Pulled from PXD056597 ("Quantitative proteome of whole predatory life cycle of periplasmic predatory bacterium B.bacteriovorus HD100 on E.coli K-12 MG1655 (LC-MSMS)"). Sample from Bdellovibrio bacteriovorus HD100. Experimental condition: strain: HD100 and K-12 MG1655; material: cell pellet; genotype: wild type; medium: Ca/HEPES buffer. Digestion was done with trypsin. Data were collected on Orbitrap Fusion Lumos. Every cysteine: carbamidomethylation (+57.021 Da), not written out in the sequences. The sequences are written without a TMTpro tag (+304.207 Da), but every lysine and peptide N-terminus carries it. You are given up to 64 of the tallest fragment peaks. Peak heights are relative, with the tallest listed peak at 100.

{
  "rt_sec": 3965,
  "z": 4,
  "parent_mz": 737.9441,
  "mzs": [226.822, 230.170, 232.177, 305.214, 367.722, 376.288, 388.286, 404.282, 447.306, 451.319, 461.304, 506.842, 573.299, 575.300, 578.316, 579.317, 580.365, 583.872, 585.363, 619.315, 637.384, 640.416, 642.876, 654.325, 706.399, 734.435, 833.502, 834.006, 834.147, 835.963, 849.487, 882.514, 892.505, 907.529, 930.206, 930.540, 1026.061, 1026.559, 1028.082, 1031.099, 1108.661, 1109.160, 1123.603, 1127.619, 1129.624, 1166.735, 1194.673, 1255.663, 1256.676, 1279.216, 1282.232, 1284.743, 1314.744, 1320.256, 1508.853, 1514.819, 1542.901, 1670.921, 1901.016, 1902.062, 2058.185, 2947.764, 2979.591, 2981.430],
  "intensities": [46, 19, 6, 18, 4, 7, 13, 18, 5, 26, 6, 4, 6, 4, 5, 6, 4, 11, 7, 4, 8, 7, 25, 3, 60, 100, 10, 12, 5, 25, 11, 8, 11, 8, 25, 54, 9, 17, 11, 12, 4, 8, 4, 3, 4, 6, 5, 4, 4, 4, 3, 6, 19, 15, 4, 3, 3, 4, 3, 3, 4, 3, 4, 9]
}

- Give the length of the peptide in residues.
  A total of 16 residues.

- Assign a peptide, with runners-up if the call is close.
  {"VGKFENGSIEIKPGEK": "firm, 99%"}

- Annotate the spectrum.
  451.32: y1+ | 580.37: y2+ | 637.38: y3+ | 734.44: y4+ | 367.72: y4++ | 1166.74: y5+ | 583.87: y5++ | 640.42: y6++ | 833.50: y10++ | 404.28: b1+ | 461.30: b2+ | 447.31: b3++ | 585.36: b5++ | 376.29: a1+ | 305.21: whole tag | 834.01: y10++ isotope

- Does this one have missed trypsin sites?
  Missed after K3; count 1.

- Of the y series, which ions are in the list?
  y1, y2, y3, y4, y5, y6 and y10.

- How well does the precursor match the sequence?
  The calculated m/z is 737.9445, so the error is -0.5 ppm.

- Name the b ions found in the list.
  b1, b2, b3 and b5.